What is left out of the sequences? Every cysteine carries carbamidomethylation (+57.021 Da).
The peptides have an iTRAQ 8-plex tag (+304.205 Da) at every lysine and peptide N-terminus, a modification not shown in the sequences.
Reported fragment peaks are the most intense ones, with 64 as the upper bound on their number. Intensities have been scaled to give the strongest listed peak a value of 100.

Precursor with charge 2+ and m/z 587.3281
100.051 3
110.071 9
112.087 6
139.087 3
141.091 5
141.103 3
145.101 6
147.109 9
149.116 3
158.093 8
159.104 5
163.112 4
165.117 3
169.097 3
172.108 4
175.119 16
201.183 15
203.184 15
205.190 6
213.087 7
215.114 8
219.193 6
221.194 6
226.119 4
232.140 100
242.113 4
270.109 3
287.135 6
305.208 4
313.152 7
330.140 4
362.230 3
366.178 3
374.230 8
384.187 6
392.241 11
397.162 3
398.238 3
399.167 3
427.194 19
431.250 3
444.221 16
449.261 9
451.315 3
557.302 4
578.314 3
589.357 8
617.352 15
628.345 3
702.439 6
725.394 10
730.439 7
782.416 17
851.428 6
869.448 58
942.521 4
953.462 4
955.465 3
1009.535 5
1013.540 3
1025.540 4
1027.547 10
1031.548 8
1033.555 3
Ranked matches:
1. SGPALPDGR - 99%
Modifications: only the fixed ones
Elemental formula: C43[13C]7H84N15[15N]O16
Mass error: -3.4 ppm
Explained intensity: 51%
Bonds covered: 7 of 8
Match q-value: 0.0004
Stretches of unproven order: P6-D7
Fragment matches:
100.051 3 ?
110.071 9 ?
112.087 6 imm(R-NH3)
139.087 3 ?
141.091 5 ?
141.103 3 internal PA-CO
145.101 6 ?
147.109 9 ?
149.116 3 ?
158.093 8 y1-NH3
159.104 5 ?
163.112 4 ?
165.117 3 ?
169.097 3 internal PA
172.108 4 ?
175.119 16 y1
201.183 15 ?
203.184 15 ?
205.190 6 ?
213.087 7 internal PD
215.114 8 y2-NH3
219.193 6 ?
221.194 6 ?
226.119 4 internal GPA
232.140 100 y2
242.113 4 ?
270.109 3 internal PDG
287.135 6 ?
305.208 4 ?
313.152 7 ?
330.140 4 y3-NH3
362.230 3 ?
366.178 3 ?
374.230 8 ?
384.187 6 ?
392.241 11 b1
397.162 3 ?
398.238 3 ?
399.167 3 ?
427.194 19 y4-NH3
431.250 3 ?
444.221 16 y4
449.261 9 b2
451.315 3 ?
557.302 4 y5
578.314 3 ?
589.357 8 a4
617.352 15 b4
628.345 3 y6
702.439 6 ?
725.394 10 y7
730.439 7 b5
782.416 17 y8
851.428 6 ?
869.448 58 ?
942.521 4 b7
953.462 4 ?
955.465 3 ?
1009.535 5 ?
1013.540 3 ?
1025.540 4 ?
1027.547 10 ?
1031.548 8 ?
1033.555 3 ?

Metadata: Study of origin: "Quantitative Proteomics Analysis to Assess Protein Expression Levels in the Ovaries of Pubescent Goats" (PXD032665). The sample was sourced from Capra hircus. The digesting enzyme was trypsin. Instrument of acquisition: Q Exactive HF.